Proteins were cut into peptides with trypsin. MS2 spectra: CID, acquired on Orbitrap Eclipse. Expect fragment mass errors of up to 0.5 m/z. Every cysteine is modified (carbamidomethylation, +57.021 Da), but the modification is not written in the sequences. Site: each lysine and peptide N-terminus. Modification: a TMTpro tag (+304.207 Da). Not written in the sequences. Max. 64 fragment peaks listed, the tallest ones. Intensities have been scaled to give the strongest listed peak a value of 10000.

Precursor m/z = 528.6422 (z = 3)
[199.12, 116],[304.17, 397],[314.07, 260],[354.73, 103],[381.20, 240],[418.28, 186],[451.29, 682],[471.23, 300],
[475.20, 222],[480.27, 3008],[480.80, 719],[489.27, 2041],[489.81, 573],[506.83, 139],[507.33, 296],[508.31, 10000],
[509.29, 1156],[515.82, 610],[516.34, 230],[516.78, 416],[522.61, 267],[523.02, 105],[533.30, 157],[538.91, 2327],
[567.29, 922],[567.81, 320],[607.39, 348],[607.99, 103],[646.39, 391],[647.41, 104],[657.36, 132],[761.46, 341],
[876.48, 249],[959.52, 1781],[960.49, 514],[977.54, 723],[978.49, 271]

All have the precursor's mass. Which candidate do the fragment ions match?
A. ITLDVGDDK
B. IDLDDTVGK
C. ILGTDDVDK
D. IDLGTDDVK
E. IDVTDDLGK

Answer: B
The number of matched b and y ions is 3 for A, 11 for B, 2 for C, 4 for D and 4 for E.

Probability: 99%
Annotated peaks: 304.17 y3 2+, 381.20 b4 2+, 418.28 b1, 451.29 y1, 480.27 b6-H2O 2+, 489.27 b6 2+, 508.31 y2, 509.29 y2 13C, 522.61 prec-H2O 3+, 533.30 b2, 538.91 b7 2+, 567.29 b8 2+, 607.39 y3, 646.39 b3, 647.41 b3 13C, 761.46 b4, 876.48 b5, 959.52 b6-H2O, 960.49 b6-H2O 13C, 977.54 b6, 978.49 b6 13C